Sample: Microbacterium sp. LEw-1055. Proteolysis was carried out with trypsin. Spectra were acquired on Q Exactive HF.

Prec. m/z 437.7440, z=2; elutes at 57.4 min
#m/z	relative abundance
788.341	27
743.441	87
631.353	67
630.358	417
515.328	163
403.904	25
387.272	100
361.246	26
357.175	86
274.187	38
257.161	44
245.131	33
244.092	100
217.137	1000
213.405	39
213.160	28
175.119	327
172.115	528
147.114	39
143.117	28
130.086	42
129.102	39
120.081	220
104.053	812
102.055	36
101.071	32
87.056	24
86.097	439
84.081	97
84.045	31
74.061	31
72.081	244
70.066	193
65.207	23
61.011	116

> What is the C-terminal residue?
It is arginine (R).

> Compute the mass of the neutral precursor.
Multiplying (m/z − 1.00728) by 2 gives a neutral mass of 873.473 Da.

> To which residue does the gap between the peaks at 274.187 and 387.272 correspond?
Observed 113.085, residue mass 113.084, matched to leucine or isoleucine (L/I).

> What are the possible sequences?
MLDQLVR
How sure: 0.98

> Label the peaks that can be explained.
72.081 [immonium V], 84.045 [immonium Q-NH3], 86.097 [immonium L/I], 101.071 [immonium Q], 104.053 [immonium M], 175.119 [y1], 213.160 [internal LV], 217.137 [a2], 244.092 [internal DQ], 245.131 [b2], 257.161 [y2-NH3], 274.187 [y2], 357.175 [internal LDQ], 387.272 [y3], 515.328 [y4], 630.358 [y5], 743.441 [y6]

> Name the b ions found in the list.
b2.